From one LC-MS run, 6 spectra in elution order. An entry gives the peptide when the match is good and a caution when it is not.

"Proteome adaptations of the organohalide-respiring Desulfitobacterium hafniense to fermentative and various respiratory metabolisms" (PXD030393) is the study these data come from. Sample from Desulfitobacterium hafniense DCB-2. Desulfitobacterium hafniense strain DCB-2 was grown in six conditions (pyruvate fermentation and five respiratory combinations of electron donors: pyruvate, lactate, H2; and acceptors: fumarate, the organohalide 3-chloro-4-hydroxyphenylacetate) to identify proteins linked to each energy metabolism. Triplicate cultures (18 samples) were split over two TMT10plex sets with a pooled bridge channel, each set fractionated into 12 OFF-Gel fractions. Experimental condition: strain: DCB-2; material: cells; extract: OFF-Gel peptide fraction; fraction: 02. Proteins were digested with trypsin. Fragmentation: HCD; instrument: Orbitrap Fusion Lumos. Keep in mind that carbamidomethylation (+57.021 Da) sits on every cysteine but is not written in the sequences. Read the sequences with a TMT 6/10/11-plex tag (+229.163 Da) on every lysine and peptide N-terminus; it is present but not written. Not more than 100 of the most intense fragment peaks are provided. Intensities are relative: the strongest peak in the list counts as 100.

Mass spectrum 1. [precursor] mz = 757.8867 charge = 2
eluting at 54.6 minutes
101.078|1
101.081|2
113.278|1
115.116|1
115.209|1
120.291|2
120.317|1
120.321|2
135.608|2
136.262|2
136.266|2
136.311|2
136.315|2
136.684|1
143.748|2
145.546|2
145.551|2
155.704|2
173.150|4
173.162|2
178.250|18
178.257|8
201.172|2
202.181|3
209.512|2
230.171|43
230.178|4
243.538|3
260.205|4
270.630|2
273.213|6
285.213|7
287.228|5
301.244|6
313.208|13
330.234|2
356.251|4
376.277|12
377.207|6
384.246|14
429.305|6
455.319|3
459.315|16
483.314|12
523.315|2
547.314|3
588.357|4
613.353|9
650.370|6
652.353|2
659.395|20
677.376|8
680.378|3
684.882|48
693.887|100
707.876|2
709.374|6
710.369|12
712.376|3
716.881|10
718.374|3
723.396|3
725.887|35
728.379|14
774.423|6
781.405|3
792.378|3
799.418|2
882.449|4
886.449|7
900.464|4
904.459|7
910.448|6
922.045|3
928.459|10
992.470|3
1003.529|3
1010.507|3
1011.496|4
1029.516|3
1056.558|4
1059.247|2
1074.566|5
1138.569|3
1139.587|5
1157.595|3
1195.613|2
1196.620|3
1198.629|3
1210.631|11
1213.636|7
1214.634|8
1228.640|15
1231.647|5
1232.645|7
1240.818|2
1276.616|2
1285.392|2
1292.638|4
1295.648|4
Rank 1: not identified

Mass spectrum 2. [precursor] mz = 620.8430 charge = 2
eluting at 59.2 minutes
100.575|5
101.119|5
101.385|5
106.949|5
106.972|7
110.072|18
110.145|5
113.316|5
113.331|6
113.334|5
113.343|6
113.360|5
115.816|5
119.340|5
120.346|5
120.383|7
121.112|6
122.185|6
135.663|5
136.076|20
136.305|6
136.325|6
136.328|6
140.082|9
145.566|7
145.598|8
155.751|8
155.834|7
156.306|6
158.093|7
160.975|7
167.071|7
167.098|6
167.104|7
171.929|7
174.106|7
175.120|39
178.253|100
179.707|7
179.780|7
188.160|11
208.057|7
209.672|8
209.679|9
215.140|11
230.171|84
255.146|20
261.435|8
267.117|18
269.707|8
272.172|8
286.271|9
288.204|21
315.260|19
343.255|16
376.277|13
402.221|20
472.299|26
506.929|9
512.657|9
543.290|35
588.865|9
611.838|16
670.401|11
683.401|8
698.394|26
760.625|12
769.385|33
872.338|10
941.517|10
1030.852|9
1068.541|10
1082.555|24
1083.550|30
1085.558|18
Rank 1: IEPEPSSPR [medium, 65%]
Assigned peaks:
158.093 y(1)-NH3
175.120 y(1)
230.171 intact tag
255.146 y(2)-NH3
272.172 y(2)
315.260 a(1)
343.255 b(1)
472.299 b(2)
543.290 y(5)
611.838 precursor-H2O 2+
670.401 a(4)
698.394 b(4)
769.385 y(7)

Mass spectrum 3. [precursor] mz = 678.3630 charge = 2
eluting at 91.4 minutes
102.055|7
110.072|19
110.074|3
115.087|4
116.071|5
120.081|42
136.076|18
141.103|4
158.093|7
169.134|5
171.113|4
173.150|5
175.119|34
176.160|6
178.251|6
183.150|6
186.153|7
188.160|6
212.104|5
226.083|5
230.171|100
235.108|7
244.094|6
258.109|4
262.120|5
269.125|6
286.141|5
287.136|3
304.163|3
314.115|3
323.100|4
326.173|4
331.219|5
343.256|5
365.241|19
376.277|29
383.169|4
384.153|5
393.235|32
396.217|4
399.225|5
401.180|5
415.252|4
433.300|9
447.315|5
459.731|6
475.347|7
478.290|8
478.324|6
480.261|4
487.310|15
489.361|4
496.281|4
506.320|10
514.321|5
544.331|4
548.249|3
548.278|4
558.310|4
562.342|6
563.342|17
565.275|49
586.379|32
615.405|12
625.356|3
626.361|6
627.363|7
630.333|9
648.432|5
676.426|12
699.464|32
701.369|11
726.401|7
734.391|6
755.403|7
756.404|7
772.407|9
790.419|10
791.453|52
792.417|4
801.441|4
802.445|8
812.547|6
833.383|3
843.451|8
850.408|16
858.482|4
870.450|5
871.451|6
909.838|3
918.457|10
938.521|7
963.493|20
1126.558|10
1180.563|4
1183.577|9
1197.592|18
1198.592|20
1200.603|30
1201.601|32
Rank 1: YIGLDFNER [high, 98%]
Assigned peaks:
102.055 imm E
120.081 imm F
136.076 imm Y
158.093 y(1)-NH3
175.119 y(1)
230.171 intact tag
286.141 GLD internal
287.136 y(2)-NH3
304.163 y(2)
365.241 a(1)
393.235 b(1)
399.225 IGLD internal
401.180 y(3)-NH3
478.324 a(2)
506.320 b(2)
548.249 y(4)-NH3
563.342 b(3)
565.275 y(4)
648.432 a(4)
676.426 b(4)
791.453 b(5)
833.383 y(7)-NH3
850.408 y(7)
938.521 b(6)
963.493 y(8)

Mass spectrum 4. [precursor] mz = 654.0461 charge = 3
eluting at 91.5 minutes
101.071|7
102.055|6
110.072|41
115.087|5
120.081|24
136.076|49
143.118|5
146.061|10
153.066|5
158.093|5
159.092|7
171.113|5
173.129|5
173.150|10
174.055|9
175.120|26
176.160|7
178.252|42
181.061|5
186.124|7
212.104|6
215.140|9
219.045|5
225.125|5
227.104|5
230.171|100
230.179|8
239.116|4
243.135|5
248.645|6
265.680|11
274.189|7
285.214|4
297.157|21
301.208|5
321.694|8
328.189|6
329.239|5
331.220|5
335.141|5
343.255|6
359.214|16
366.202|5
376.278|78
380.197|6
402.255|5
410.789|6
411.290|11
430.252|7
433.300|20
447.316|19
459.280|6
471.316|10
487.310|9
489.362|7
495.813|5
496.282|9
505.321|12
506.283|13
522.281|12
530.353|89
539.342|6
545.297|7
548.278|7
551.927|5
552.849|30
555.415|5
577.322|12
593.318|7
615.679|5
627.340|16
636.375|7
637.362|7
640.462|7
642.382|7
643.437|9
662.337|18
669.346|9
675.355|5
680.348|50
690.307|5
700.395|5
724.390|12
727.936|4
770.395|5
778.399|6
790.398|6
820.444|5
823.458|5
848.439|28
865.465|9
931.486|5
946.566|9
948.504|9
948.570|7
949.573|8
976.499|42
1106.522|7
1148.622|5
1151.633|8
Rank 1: YEASPAQIEVIPGK [high, 98%]
Assigned peaks:
101.071 imm Q
102.055 imm E
136.076 imm Y
230.171 intact tag
265.680 y(3) 2+
297.157 PAQ internal
376.278 y(1)
433.300 y(2)
522.281 b(2)
530.353 y(3)
593.318 b(3)
643.437 y(4)
662.337 b(4)-H2O
680.348 b(4)
820.444 a(6)
848.439 b(6)
948.504 a(7)
976.499 b(7)

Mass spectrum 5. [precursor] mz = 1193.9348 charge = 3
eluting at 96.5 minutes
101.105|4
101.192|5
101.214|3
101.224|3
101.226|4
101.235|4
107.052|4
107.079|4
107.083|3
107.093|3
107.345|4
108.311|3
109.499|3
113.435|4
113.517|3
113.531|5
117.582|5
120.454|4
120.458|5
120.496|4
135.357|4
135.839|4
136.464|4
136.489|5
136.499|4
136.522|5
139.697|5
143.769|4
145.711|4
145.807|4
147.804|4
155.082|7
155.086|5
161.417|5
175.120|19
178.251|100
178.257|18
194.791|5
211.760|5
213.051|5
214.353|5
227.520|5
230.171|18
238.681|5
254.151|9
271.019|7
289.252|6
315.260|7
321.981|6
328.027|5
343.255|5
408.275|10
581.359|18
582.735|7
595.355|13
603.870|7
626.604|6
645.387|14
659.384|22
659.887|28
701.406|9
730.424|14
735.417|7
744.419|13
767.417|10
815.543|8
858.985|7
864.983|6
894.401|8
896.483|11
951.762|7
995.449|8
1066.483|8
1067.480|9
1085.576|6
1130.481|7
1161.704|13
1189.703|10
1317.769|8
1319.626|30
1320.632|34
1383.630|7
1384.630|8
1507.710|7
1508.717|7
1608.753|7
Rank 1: no reliable match

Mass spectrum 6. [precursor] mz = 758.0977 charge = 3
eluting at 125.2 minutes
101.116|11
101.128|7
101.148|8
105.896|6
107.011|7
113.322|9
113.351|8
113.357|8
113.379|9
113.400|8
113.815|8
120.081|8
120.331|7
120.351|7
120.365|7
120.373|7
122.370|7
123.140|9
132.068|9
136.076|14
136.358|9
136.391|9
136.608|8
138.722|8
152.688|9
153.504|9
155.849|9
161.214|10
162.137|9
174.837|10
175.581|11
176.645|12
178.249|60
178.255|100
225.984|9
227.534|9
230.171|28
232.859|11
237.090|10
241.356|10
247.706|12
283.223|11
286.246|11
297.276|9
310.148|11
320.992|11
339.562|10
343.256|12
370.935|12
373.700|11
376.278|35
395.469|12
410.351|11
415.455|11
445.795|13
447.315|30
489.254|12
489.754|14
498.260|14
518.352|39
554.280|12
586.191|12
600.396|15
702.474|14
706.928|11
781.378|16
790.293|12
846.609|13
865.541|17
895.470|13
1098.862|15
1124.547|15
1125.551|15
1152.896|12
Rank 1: M[Oxidation]AAFDLTEIGLYAIAAK [fairly high, 90%]
Assigned peaks:
120.081 imm F
136.076 imm Y
230.171 intact tag
376.278 y(1)
447.315 y(2)
518.352 y(3)
702.474 y(5)
781.378 b(5)
865.541 y(6)
1124.547 b(8)
1125.551 b(8) isotope